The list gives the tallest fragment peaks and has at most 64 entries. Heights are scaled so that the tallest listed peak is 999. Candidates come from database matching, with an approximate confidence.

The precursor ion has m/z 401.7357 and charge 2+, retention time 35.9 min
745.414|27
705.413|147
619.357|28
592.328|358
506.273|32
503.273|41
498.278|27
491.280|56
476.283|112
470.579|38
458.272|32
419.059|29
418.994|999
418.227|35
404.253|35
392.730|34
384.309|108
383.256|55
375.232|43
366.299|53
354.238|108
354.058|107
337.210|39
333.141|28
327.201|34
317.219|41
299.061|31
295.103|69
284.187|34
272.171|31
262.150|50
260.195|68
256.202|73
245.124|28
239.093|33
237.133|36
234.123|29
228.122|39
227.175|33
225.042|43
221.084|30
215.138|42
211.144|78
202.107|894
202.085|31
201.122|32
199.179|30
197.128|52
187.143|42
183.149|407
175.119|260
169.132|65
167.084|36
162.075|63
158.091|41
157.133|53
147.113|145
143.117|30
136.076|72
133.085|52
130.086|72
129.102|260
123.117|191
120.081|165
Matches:
#1 PITSSGIK (confidence 99%)
Modified residues: none; Bond coverage: 7 of 7; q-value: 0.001; From protein: Lysophosphatidylserine lipase ABHD12 (ABHD12, Q8N2K0); Order not shown by the fragments: none
Identified fragments: y1 +K (147.11), y2 +I (260.20), y3 +G (317.22), y4 +S (404.25), y5 +S (491.28), y6 +T (592.33), y7 +I (705.41), b2 +PI (211.14), y1-H2O (129.10), y1-NH3 (130.09), a2 (183.15), prec-H2O++ (392.73), int. TSSG (333.14)

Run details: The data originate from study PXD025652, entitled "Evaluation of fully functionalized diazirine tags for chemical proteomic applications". Sample species: Homo sapiens. Protease for the digest: trypsin. MS/MS on Orbitrap Fusion Lumos, fragmentation by HCD.